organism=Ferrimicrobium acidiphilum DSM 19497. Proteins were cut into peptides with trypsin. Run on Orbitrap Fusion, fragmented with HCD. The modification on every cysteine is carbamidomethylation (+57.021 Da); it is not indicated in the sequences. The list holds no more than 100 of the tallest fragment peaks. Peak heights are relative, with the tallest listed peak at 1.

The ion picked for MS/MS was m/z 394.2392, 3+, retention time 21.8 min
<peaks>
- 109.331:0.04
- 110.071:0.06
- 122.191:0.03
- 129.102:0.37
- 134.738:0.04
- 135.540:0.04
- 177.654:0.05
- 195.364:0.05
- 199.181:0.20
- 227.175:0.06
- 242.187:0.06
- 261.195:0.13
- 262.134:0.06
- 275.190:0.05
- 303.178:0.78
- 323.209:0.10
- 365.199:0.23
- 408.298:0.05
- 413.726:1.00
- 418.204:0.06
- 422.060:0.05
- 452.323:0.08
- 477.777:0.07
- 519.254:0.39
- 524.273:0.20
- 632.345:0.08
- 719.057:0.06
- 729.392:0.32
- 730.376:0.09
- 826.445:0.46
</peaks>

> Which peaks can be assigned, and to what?
mz,ion
199.181,a2
227.175,b2
242.187,internal LK
275.190,b5++
303.178,y2
323.209,internal KPP
365.199,y6++
413.726,y7++
418.204,y3
452.323,b4
477.777,y8++
519.254,y4
524.273,internal PPITD
632.345,y5
729.392,y6
826.445,y7

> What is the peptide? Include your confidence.
1. ILKPPITDQR 99%